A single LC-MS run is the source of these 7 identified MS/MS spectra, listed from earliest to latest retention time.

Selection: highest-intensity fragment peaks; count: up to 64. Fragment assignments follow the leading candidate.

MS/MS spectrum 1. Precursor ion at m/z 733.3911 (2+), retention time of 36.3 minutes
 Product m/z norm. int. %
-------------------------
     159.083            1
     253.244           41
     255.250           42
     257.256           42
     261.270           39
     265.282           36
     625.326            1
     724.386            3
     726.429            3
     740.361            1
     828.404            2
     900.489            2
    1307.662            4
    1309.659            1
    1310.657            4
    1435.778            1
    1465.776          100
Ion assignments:
- y(4), 726.429
- y(6) +SS, 900.489
- b(4), 740.361
- a(3), 625.326
- parent-H2O++, 724.386
- parent, 1465.776
Top candidate: [+304.2071]-TC[+57.0215]SSSTSK[+304.2071], probable
Mass error: -4.3 ppm

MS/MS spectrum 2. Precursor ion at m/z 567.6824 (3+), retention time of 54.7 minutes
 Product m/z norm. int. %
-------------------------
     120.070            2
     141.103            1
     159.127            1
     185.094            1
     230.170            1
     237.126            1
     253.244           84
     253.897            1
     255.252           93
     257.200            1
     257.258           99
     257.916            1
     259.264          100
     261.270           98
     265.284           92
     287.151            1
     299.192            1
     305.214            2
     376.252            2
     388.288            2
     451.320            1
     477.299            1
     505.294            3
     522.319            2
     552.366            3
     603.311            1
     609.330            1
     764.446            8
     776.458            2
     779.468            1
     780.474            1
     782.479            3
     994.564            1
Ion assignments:
- y(1) +K[+304.2071], 451.320
- y(2) +T, 552.366
- y(4) +PD, 764.446
- b(1) +[+304.2071]-A, 376.252
- b(2) +E, 505.294
- a(2), 477.299
- cleaved tag, 305.214
Top candidate: [+304.2071]-AEK[+304.2071]PDTK[+304.2071], probable
Mass error: -2.1 ppm

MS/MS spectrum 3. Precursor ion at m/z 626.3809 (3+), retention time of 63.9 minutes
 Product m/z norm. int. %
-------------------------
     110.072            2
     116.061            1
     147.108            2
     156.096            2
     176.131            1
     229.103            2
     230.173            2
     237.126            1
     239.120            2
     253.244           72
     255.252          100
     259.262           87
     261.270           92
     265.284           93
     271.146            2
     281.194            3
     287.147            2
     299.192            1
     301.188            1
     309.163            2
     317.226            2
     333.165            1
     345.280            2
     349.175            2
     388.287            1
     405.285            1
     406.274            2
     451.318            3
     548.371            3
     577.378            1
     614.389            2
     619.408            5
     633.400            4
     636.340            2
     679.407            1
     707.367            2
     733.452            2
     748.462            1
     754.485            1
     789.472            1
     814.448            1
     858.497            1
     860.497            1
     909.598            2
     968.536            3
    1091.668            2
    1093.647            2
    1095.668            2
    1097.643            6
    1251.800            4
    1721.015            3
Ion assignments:
- y(1) +K[+304.2071], 451.318
- y(2) +Y, 614.389
- y(4) +AE, 814.448
- y(6) +PG, 968.536
- b(3) +[+304.2071]-K[+304.2071]AT, 909.598
Top candidate: [+304.2071]-K[+304.2071]ATPGAEYK[+304.2071], probable
Mass error: -1.7 ppm

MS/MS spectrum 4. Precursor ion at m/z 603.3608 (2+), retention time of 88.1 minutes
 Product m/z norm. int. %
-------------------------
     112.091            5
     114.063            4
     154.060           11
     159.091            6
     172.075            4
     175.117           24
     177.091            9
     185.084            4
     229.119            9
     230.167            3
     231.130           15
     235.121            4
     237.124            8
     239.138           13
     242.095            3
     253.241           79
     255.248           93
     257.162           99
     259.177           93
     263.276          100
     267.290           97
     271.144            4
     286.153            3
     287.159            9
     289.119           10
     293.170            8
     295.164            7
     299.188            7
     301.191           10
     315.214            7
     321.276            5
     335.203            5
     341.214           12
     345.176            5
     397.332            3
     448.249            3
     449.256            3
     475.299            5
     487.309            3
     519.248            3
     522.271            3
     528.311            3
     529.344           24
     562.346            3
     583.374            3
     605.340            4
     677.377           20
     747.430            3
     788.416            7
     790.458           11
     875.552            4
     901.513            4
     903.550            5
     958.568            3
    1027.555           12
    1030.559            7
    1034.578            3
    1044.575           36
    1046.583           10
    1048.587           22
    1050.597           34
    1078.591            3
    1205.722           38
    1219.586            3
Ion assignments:
- y(1) +R, 175.117
- y(4) +LIQ, 529.344
- y(7) +GSD, 788.416
- b(3) +[+304.2071]-LGS, 562.346
- b(4) +D, 677.377
- b(5) +L, 790.458
- b(6) +I, 903.550
- y(2)-NH3, 286.153
- a(6), 875.552
Top candidate: [+304.2071]-LGSDLIQR, probable
Mass error: -2.5 ppm

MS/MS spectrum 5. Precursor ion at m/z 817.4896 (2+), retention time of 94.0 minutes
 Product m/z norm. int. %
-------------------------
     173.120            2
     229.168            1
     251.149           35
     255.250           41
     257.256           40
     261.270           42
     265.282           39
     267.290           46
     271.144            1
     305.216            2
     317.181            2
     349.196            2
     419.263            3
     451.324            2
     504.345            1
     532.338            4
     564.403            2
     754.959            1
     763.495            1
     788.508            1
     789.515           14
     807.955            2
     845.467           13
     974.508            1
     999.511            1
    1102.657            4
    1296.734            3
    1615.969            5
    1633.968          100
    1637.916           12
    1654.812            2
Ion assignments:
- y(1) +K[+304.2071], 451.324
- y(2) +L, 564.403
- y(4) +PQ, 789.515
- y(7) +PTD, 1102.657
- b(1) +[+304.2071]-N, 419.263
- b(2) +L, 532.338
- b(5) +PTD, 845.467
- a(2), 504.345
- parent, 1633.968
- cleaved tag, 305.216
Top candidate: [+304.2071]-NLPTDPQLK[+304.2071], probable
Mass error: -3.0 ppm

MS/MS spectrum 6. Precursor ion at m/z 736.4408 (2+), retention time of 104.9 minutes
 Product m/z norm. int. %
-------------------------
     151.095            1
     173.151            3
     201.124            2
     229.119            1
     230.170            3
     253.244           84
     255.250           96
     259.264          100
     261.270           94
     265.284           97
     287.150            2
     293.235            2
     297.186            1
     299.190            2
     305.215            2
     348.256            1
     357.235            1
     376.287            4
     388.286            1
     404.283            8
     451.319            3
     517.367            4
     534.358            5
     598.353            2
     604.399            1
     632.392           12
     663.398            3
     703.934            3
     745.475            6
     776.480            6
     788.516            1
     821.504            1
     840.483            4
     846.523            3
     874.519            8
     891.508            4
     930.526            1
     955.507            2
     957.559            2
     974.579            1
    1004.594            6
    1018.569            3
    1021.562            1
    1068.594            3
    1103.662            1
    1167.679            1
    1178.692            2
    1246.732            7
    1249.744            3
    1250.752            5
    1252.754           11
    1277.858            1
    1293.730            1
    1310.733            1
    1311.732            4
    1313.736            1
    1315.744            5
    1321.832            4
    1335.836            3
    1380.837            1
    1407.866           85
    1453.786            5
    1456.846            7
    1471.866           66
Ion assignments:
- y(1) +K[+304.2071], 451.319
- y(2) +M[+15.9949], 598.353
- y(4) +LE, 840.483
- y(5) +D, 955.507
- y(6) +L, 1068.594
- b(1) +[+304.2071]-V, 404.283
- b(2) +L, 517.367
- b(3) +D, 632.392
- b(4) +L, 745.475
- b(5) +E, 874.519
- b(6) +M[+15.9949], 1021.562
- y(2)-CH4SO, 534.358
- y(3)-CH4SO, 663.398
- y(4)-CH4SO, 776.480
- y(5)-CH4SO, 891.508
- y(6)-CH4SO, 1004.594
- b(6)-CH4SO, 957.559
- a(1), 376.287
- a(3), 604.399
- a(5), 846.523
- parent, 1471.866
- cleaved tag, 305.215
Top candidate: [+304.2071]-VLDLEM[+15.9949]K[+304.2071], probable
Mass error: +3.9 ppm

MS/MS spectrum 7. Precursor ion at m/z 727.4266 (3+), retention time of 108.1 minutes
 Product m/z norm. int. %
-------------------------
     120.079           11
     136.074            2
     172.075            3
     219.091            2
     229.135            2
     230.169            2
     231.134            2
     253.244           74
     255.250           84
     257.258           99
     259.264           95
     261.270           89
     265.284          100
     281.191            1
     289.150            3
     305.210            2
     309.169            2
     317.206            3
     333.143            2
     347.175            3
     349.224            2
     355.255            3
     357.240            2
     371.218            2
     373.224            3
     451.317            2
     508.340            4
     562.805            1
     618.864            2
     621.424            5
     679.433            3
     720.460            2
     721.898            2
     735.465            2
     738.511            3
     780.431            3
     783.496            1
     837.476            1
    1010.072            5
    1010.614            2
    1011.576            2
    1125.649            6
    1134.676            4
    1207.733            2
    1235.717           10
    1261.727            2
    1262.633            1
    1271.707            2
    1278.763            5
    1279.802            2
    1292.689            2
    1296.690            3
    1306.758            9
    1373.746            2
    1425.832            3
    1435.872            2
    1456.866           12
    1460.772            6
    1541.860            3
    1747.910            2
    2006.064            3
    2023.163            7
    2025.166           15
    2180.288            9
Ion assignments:
- y(1) +K[+304.2071], 451.317
- y(2) +G, 508.340
- y(3) +I, 621.424
- b(4), 1010.614
- b(5) +D, 1125.649
- b(7) +FT, 1373.746
- b(8) +S, 1460.772
- b(9)++ +V, 780.431
- b(8)-H2O++, 721.898
- b(9)-H2O, 1541.860
- F immonium, 120.079
Top candidate: [+304.2071]-SAK[+304.2071]DDFTSVIGK[+304.2071], probable
Mass error: -4.1 ppm

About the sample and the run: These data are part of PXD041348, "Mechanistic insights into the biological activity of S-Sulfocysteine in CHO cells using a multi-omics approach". Organism of origin: Cricetulus griseus. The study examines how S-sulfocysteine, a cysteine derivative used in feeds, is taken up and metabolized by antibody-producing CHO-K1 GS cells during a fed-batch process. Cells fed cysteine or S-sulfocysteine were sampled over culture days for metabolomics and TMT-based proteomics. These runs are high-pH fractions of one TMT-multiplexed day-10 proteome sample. Experimental condition: run type: fraction series; strain: CHO-K1 GS; material: cells; extract: tryptic peptides, high pH reversed-phase fraction; fraction: fraction 3. Protein cleavage by trypsin. Tandem mass spectra were obtained on timsTOF Pro.